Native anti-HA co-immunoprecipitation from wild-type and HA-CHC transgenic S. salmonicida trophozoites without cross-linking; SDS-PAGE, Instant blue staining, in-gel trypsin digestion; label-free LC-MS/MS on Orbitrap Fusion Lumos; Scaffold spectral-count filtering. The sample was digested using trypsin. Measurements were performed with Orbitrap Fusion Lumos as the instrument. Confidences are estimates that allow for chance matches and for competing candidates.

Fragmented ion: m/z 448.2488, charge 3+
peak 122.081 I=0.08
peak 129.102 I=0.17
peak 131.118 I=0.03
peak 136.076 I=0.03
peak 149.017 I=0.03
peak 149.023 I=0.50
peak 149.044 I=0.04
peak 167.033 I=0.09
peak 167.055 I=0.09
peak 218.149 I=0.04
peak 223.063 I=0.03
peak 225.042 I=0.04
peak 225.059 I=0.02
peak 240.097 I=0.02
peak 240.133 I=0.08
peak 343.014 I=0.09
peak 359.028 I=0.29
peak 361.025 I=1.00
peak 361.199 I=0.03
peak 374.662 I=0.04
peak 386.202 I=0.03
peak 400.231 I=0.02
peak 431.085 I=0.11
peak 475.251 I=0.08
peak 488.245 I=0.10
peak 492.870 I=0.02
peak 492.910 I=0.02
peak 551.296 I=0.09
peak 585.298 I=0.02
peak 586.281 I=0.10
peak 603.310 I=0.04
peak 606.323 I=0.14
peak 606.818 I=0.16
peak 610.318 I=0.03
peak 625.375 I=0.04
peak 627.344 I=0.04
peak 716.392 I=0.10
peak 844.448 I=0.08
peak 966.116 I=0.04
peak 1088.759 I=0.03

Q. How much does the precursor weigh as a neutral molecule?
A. That works out to 1341.725 Da: (m/z − 1.00728) × 3.

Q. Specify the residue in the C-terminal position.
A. That is lysine (K).

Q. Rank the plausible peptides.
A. IQEKQIQQEAK
Probability: 0.99

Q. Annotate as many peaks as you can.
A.
ion	m/z
y1-H2O	129.102
y2	218.149
int(QEK)	386.202
y4	475.251
y9²⁺	551.296
y5-H2O	585.298
y5-NH3	586.281
y5	603.310
y10-H2O²⁺	606.323
y10-NH3²⁺	606.818
b5-NH3	610.318
b5	627.344
y6	716.392
y7	844.448

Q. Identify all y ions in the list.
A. y2, y4, y5, y6, y7 and y9.

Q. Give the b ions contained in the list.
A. b5.

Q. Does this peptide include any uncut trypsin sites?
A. Cleavage did not occur after K4; the total is 1.